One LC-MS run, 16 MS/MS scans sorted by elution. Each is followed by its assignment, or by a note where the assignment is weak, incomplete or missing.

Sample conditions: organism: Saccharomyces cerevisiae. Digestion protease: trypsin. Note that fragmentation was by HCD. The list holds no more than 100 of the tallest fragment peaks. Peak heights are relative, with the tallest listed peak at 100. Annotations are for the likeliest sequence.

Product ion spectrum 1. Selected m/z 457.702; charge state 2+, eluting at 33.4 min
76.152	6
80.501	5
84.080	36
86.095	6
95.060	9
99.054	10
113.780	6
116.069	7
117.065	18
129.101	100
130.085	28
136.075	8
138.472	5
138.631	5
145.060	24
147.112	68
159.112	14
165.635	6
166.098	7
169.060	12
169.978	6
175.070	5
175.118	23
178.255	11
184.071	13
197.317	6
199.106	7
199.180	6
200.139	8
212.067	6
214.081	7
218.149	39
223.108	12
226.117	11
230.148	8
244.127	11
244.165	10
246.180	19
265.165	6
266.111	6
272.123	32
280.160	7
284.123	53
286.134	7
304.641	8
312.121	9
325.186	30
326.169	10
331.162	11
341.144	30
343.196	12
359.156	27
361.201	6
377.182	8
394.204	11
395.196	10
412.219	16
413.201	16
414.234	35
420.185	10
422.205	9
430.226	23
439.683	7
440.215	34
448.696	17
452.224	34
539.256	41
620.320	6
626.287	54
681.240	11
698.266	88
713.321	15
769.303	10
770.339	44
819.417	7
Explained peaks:
| m/z | ion |
|---|---|
| 175.118 | y1 +R |
| 452.224 | y4 +GGY |
| 539.256 | y5 +S |
| 626.287 | y6 +S |
| 713.321 | y7 +S |
| 770.339 | y8 +G |
| 145.060 | b2 +GS |
| 304.641 | y6-H2O++ |
| 420.185 | y9-H2O++ |
| 184.071 | b3-H2O |
| 117.065 | a2 |
| 448.696 | prec-H2O++ |
| 136.075 | Y immonium |
Matches:
- GSGSSSGGYR: 0.99
Bonds covered: 6 of 9 | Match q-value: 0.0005

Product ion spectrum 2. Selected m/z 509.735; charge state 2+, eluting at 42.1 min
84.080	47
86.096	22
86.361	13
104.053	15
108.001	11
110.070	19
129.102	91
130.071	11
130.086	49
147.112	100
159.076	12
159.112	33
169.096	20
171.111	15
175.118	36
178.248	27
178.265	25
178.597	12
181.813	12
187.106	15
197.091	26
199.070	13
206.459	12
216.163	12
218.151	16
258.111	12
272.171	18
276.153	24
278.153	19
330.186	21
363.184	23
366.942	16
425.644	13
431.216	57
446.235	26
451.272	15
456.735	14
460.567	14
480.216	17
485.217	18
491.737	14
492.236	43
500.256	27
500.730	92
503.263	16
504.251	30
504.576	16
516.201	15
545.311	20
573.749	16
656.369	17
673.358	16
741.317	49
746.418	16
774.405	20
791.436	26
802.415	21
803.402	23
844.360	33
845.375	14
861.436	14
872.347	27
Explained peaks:
| m/z | ion |
|---|---|
| 147.112 | y1 +K |
| 278.153 | y2 +M |
| 503.263 | y4 +PQ |
| 330.186 | y5++ +R |
| 774.405 | y6 +D |
| 861.436 | y7 +S |
| 431.216 | y7++ |
| 516.201 | b4 |
| 741.317 | b6 +PQ |
| 872.347 | b7 +M |
| 129.102 | y1-H2O |
| 130.086 | y1-NH3 |
| 844.360 | a7 |
| 500.730 | prec-H2O++ |
| 84.080 | K-NH3 immonium |
| 104.053 | M immonium |
Matches:
- [Acetyl]-DSDRPQMK: 0.85
- other: 0.15
Bonds covered: 6 of 7 | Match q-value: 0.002

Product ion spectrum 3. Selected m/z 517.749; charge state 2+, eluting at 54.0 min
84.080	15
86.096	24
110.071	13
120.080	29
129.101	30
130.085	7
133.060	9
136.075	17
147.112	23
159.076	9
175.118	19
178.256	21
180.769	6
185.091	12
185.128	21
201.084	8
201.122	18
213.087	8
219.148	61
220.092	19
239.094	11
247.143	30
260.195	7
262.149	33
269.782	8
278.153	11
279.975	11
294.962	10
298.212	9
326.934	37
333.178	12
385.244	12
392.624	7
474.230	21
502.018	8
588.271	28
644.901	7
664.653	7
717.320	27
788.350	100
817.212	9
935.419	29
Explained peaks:
| m/z | ion |
|---|---|
| 175.118 | y1 +R |
| 262.149 | y2 +S |
| 474.230 | y4 +PN[Deamidated] |
| 588.271 | y5 +N |
| 717.320 | y6 +E |
| 788.350 | y7 +A |
| 935.419 | y8 +F |
| 247.143 | b2 +VF |
| 219.148 | a2 |
| 185.091 | int PN[Deamidated]-CO |
| 201.084 | int AE |
| 213.087 | int PN[Deamidated] |
| 120.080 | F immonium |
Matches:
- VFAENPN[Deamidated]SR: 0.98
Bonds covered: 7 of 8 | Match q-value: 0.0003

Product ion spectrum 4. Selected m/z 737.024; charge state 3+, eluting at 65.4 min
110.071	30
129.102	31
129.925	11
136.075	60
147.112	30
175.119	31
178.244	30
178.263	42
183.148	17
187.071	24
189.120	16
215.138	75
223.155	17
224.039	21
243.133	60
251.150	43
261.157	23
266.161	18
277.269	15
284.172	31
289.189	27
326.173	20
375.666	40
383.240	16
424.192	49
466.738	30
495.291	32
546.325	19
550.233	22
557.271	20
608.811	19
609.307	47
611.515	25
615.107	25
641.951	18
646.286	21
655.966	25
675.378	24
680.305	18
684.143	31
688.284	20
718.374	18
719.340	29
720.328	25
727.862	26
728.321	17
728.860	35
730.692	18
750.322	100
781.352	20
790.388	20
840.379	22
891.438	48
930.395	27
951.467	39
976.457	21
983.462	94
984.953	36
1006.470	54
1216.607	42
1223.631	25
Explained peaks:
| m/z | ion |
|---|---|
| 147.112 | y1 +K |
| 289.189 | y3 +AA |
| 546.325 | y6 +SAV |
| 675.378 | y7 +E |
| 790.388 | y8 +D |
| 891.438 | y9 +T |
| 1006.470 | y10 +D |
| 1216.607 | y12 +PL |
| 608.811 | y12++ |
| 983.462 | y19++ |
| 243.133 | b2 +IE |
| 129.102 | y1-H2O |
| 951.467 | y19-CH4SO++ |
| 215.138 | a2 |
| 730.692 | prec-H2O+++ |
| 326.173 | int PLD |
| 110.071 | H immonium |
| 609.307 | y12++ isotope |
Matches:
- IEPPAM[Oxidation]HAEPLDTDESAVAAK with an M+1 precursor: 0.85
- other: 0.15
Bonds covered: 9 of 20 | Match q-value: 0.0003

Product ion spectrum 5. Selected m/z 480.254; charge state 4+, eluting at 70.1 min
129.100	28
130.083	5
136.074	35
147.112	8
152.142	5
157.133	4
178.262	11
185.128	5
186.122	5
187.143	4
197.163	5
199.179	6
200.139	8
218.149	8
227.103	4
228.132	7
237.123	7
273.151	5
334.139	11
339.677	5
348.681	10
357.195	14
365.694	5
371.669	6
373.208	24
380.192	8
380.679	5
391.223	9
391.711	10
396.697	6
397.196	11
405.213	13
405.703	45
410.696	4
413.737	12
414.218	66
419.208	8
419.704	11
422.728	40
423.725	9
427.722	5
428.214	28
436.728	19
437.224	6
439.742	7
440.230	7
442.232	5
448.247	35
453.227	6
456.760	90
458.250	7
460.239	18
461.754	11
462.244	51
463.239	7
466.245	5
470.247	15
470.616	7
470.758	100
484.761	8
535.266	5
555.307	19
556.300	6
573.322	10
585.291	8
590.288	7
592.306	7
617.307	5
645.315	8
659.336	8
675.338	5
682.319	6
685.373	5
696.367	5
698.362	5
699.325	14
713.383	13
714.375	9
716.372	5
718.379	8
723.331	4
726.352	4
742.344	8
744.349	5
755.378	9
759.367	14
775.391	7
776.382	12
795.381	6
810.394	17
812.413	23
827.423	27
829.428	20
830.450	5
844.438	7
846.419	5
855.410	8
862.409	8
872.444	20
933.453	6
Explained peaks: no ion series assigned
Matches: no peptide assigned

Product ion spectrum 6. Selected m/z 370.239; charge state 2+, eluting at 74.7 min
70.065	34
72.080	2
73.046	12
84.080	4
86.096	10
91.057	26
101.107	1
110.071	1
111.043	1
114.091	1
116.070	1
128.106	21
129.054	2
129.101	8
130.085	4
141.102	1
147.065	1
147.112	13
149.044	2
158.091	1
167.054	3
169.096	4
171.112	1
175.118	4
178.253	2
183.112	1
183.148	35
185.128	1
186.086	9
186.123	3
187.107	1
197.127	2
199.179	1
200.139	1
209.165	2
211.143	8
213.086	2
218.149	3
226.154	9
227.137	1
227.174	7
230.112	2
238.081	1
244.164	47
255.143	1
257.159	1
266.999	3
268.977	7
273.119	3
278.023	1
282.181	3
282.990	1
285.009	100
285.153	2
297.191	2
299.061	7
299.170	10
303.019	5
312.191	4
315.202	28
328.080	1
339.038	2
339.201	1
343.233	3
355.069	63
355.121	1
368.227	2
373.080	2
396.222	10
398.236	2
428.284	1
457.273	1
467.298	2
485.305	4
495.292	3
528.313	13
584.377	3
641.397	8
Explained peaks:
| m/z | ion |
|---|---|
| 147.112 | y1 +K |
| 218.149 | y2 +A |
| 315.202 | y3 +P |
| 428.284 | y4 +I |
| 485.305 | y5 +G |
| 584.377 | y6 +V |
| 312.191 | b3 +[Acetyl]-LVG |
| 129.101 | y1-H2O |
| 130.085 | y1-NH3 |
| 200.139 | y2-H2O |
| 297.191 | y3-H2O |
| 128.106 | a1 |
| 227.174 | a2 |
| 282.181 | int IPA |
| 339.201 | int GIPA |
| 70.065 | P immonium |
| 72.080 | V immonium |
| 84.080 | K-NH3 immonium |
| 86.096 | L/I immonium |
| 101.107 | K immonium |
Matches:
- [Acetyl]-LVGIPAK: 0.75
- other: 0.25

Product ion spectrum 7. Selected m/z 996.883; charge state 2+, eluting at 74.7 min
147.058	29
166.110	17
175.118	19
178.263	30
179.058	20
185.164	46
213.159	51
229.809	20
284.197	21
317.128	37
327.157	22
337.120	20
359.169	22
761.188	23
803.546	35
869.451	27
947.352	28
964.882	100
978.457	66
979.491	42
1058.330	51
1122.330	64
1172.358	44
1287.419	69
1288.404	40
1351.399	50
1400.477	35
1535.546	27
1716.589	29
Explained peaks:
| m/z | ion |
|---|---|
| 337.120 | y3 +C[+71.0371]SG |
| 1122.330 | y9 |
| 1351.399 | y11 +DN |
| 213.159 | b2 +VI |
| 284.197 | b3 +A |
| 1058.330 | y9-CH4SO |
| 185.164 | a2 |
| 964.882 | prec-CH4SO++ |
| 317.128 | int AC[+71.0371]A |
Matches:
- VIAC[Propionamide]AIDNPEAC[Propionamide]EM[Oxidation]C[Propionamide]SG with a potassium ion in place of a proton (+37.956 Da); the site is not settled: 0.40
- other: 0.60

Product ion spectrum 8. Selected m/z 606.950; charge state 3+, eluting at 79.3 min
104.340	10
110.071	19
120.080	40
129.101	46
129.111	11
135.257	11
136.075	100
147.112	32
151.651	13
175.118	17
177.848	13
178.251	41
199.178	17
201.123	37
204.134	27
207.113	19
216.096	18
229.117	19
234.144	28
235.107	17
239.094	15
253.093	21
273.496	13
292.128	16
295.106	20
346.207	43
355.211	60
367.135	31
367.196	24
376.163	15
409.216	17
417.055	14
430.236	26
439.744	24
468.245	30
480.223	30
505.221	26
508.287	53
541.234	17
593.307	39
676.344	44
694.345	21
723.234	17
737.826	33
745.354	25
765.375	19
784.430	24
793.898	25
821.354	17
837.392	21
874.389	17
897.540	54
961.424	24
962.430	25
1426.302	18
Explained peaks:
| m/z | ion |
|---|---|
| 147.112 | y1 +K |
| 204.134 | y2 +G |
| 367.196 | y3 +Y |
| 468.245 | y4 +T |
| 745.354 | y6 +NY |
| 874.389 | y7 +E |
| 961.424 | y8 +S |
| 253.093 | b2 +DH |
| 367.135 | b3 +N |
| 480.223 | b4 +I |
| 593.307 | b5 +L |
| 694.345 | b6 +T |
| 129.101 | y1-H2O |
| 676.344 | b6-H2O |
| 110.071 | H immonium |
| 136.075 | Y immonium |
| 962.430 | y8 isotope |
Matches:
- DHNILTYSENYTYGK with an M+1 precursor: 0.99
Bonds covered: 12 of 14 | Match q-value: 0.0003

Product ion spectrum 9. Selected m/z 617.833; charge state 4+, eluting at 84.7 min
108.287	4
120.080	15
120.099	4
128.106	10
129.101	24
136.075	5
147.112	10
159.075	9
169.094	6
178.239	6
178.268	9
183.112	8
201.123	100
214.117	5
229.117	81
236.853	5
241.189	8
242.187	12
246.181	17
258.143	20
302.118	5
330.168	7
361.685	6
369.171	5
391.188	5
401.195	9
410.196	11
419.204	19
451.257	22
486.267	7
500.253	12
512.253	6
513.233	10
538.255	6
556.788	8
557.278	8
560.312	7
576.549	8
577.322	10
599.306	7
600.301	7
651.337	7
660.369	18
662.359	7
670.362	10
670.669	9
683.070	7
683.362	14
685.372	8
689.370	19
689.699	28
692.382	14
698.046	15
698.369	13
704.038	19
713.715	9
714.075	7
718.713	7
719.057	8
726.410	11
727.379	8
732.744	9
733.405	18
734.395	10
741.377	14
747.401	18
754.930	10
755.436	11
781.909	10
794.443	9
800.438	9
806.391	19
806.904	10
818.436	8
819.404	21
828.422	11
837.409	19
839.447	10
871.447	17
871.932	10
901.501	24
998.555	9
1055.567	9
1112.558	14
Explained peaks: no ion series assigned
Matches: unidentified

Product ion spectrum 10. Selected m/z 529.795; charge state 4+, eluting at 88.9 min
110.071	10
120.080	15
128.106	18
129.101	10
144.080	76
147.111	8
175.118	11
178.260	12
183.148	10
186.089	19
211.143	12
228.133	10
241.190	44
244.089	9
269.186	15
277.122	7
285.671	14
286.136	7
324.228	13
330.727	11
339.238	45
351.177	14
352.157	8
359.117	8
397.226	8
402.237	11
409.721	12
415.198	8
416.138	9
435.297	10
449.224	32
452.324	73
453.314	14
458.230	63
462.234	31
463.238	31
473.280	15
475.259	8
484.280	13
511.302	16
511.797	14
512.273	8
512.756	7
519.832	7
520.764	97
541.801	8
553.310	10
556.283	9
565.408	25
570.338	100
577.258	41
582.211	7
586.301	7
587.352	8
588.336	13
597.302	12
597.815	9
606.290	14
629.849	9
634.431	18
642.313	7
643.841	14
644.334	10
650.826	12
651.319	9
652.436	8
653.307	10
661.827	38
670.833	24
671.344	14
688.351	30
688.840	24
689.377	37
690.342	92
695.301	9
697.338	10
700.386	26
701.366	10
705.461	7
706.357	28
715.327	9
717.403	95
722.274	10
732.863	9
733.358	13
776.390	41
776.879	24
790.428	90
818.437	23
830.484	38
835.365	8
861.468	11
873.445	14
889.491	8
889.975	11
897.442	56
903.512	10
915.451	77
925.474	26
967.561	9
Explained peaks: no ion series assigned
Matches: not identified

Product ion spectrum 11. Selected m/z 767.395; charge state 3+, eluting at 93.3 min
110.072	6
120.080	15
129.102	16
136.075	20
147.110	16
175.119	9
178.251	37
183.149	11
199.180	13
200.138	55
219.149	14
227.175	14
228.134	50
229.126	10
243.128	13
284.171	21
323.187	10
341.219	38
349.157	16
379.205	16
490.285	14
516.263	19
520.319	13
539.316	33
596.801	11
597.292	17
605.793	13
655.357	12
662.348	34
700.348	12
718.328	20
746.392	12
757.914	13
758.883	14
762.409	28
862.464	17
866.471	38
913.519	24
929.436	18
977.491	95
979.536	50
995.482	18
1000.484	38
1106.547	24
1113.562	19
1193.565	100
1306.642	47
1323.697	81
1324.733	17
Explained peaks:
| m/z | ion |
|---|---|
| 175.119 | y1 +R |
| 379.205 | y3 +GF |
| 516.263 | y4 +H |
| 762.409 | y6 +FV |
| 977.491 | y9 +SGA |
| 1106.547 | y10 +E |
| 1193.565 | y11 +S |
| 597.292 | y11++ |
| 1306.642 | y12 +L |
| 758.883 | y14-NH3++ |
| 341.219 | int NLL |
| 110.072 | H immonium |
| 120.080 | F immonium |
| 136.075 | Y immonium |
Matches:
- KMNTYKNLLSESGAFVHGFR with an M+1 precursor: 0.90
Bonds covered: 8 of 19 | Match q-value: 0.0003

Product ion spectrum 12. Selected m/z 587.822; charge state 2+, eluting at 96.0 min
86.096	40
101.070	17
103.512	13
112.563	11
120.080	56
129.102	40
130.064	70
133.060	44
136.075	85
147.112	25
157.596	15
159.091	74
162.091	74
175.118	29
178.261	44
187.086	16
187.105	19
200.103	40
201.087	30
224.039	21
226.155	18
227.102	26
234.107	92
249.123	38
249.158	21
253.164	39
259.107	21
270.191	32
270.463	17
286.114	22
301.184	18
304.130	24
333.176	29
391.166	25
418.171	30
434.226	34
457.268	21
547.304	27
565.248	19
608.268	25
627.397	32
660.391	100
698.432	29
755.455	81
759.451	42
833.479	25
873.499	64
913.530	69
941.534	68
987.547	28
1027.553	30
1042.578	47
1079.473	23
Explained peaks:
| m/z | ion |
|---|---|
| 133.060 | y1 +N |
| 234.107 | y2 +T |
| 270.191 | b2 +IR |
| 627.397 | b5 +PFL |
| 698.432 | b6 +A |
| 755.455 | b7 +G |
| 941.534 | b8 +W |
| 1042.578 | b9 +T |
| 253.164 | b2-NH3 |
| 86.096 | L/I immonium |
| 120.080 | F immonium |
| 159.091 | W immonium |
Matches:
- IRPFLAGWTN: 0.99
Bonds covered: 6 of 9 | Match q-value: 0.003

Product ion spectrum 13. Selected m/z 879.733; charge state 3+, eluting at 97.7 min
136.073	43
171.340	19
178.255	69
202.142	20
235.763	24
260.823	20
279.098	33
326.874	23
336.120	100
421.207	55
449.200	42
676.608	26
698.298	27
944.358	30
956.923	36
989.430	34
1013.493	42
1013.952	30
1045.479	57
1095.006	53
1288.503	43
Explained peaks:
| m/z | ion |
|---|---|
| 698.298 | y5 |
| 1288.503 | y10 |
| 1045.479 | y19++ |
| 1095.006 | y20++ +V |
| 279.098 | b2 +YD |
| 336.120 | b3 +G |
| 449.200 | b4 +I |
| 421.207 | a4 |
| 136.073 | Y immonium |
Matches:
- YDGIVLATMGAGSLPEEVNETC[Propionamide]M[Oxidation]K, carrying a sodium ion in place of a proton (+21.982 Da) at an undetermined site: 0.40
- other: 0.60

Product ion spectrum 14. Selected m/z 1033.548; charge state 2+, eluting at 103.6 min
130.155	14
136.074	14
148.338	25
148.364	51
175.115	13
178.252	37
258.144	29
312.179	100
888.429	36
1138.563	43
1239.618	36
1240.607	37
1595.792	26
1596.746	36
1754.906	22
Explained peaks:
| m/z | ion |
|---|---|
| 312.179 | y2 +HR |
| 888.429 | y7 |
| 1138.563 | y9 +HI |
| 1239.618 | y10 +T |
| 1595.792 | y14 |
| 258.144 | b3 +VAS |
Matches:
- VASVIGDAITHINTVFDHR with an M+1 precursor: 0.90
Bonds covered: 6 of 18 | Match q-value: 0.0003

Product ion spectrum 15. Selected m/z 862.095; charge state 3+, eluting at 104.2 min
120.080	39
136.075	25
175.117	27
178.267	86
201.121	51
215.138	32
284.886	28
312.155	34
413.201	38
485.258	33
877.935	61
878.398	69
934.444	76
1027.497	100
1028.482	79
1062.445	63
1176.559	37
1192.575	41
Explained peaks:
| m/z | ion |
|---|---|
| 175.117 | y1 +R |
| 1062.445 | y9 |
| 877.935 | y15++ |
| 934.444 | y16++ +L |
| 1027.497 | y17++ +W |
| 201.121 | b2 +VT |
| 312.155 | b3-H2O |
| 413.201 | b4-H2O |
Matches:
- VTETVWLLLESHLQDEGSQENR with an M+1 precursor: 0.90
Bonds covered: 6 of 21 | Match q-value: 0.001

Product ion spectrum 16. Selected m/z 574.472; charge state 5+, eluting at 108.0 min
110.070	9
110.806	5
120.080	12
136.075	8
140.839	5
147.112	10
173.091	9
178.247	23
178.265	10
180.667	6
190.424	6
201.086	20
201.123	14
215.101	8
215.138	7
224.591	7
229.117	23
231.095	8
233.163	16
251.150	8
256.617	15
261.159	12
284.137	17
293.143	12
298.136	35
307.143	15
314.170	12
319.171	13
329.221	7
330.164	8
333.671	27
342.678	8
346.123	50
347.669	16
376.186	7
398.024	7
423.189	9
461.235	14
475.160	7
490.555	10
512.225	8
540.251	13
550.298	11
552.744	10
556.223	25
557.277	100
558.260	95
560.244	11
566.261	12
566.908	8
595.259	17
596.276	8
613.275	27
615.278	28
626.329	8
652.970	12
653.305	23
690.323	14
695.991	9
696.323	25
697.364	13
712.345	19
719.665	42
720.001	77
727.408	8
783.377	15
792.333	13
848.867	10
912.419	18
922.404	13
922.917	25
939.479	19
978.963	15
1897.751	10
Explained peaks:
| m/z | ion |
|---|---|
| 319.171 | y3 +GSR |
| 792.333 | y13++ |
| 566.261 | y14+++ +L |
| 922.404 | y15++ +F |
| 615.278 | y15+++ |
| 978.963 | y16++ +L |
| 652.970 | y16+++ |
| 695.991 | y17+++ +E |
| 719.665 | y18+++ +A |
| 251.150 | b2 +HL |
| 512.225 | b4 +NM[Oxidation] |
| 256.617 | b4++ |
| 613.275 | b5 +T |
| 307.143 | b5++ |
| 712.345 | b6 +V |
| 783.377 | b7 +A |
| 912.419 | b8 +E |
| 557.277 | y5-H2O |
| 558.260 | y5-NH3 |
| 595.259 | b5-H2O |
| 298.136 | b5-H2O++ |
| 347.669 | b6-H2O++ |
| 173.091 | int AE-CO |
| 201.086 | int AE |
| 201.123 | int TV |
| 233.163 | int LF-CO |
| 261.159 | int LF |
| 314.170 | int AEL |
| 461.235 | int AELF |
| 475.160 | int D[Cation:Ca]IHA |
| 110.070 | H immonium |
| 120.080 | F immonium |
| 136.075 | Y immonium |
| 653.305 | y16+++ isotope |
| 720.001 | y18+++ isotope |
Matches:
- HLNM[Oxidation]TVAELFLDIHAIYEEQQGSR with a calcium ion in place of two protons (+37.947 Da) (unlocalised): 0.40
- other: 0.60